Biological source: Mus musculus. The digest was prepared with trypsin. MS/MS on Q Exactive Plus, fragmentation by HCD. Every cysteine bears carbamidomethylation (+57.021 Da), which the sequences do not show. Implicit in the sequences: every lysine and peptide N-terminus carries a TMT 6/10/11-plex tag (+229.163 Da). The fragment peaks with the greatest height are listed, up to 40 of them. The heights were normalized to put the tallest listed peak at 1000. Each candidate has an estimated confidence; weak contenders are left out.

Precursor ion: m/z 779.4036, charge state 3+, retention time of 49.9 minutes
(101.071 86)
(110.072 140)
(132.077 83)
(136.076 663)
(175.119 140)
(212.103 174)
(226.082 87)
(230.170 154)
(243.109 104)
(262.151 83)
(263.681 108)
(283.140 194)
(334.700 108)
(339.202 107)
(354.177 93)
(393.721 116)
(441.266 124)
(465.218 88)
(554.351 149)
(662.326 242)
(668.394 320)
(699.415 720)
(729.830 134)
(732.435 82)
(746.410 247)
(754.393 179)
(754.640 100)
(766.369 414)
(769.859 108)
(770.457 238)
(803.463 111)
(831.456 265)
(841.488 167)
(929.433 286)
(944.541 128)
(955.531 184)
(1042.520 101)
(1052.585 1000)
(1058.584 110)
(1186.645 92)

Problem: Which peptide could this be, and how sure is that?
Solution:
- AAS(+79.97)LNYLNQPNAAPLQVSR (prob. 99%)

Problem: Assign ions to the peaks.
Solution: y1 175.119; y2 262.151; y6 699.415; y7 770.457; y8 841.488; y9 955.531; y10 1052.585; b5 766.369; b6 929.433; b7 1042.520; b3-H3PO4 441.266; b4-H3PO4 554.351; b5-H3PO4 668.394; b6-H3PO4 831.456; b7-H3PO4 944.541; b8-H3PO4 1058.584; b9-H3PO4 1186.645; int PN 212.103; int NQ 243.109; int PNA 283.140; int PLQ 339.202; int PNAA 354.177; imm. Q 101.071; imm. Y 136.076; cleaved tag 230.170